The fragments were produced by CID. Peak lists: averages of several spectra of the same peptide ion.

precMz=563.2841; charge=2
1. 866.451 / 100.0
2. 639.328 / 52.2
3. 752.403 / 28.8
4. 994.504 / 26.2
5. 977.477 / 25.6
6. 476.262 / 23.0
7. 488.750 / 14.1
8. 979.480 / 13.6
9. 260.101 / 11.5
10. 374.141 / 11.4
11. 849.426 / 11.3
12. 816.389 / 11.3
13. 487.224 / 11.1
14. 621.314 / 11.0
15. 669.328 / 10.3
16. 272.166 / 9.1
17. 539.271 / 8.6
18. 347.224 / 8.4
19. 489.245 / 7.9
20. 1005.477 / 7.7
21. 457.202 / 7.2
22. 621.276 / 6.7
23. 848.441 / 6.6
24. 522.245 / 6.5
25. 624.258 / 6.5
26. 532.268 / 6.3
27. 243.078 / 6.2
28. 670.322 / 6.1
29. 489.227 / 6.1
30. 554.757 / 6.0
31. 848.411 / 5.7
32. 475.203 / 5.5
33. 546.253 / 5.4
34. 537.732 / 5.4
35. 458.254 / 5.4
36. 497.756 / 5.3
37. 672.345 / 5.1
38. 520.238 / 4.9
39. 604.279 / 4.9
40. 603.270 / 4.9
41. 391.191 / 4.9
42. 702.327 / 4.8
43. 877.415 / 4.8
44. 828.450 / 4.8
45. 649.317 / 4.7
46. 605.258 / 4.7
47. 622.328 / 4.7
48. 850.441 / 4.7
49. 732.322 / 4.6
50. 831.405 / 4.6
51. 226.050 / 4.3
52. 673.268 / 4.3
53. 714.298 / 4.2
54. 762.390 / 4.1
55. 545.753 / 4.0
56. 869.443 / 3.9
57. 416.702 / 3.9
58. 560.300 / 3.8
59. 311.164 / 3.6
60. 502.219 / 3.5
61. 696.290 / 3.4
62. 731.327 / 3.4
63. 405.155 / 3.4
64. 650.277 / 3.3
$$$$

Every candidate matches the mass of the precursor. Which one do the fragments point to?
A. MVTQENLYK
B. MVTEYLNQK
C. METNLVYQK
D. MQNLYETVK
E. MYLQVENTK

D
The b and y ions that match come to 4 for A, 4 for B, 3 for C, 11 for D and 3 for E.

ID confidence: 0.99
Fragment assignments:
b2-NH3	243.078
b2	260.101
y5-H2O++	311.164
y3	347.224
b3	374.141
NLY internal	391.191
y4-H2O	458.254
y4	476.262
b4	487.224
y8-H2O++	488.750
y8-NH3++	489.245
y8++	497.756
NLYE internal	520.238
precursor-NH3++	554.757
y5-H2O	621.314
y5-H2O isotope	622.328
y5	639.328
b5	650.277
y6	752.403
y7-H2O	848.441
y7-NH3	849.426
y7-NH3 isotope	850.441
y7	866.451
y8-NH3	977.477
y8	994.504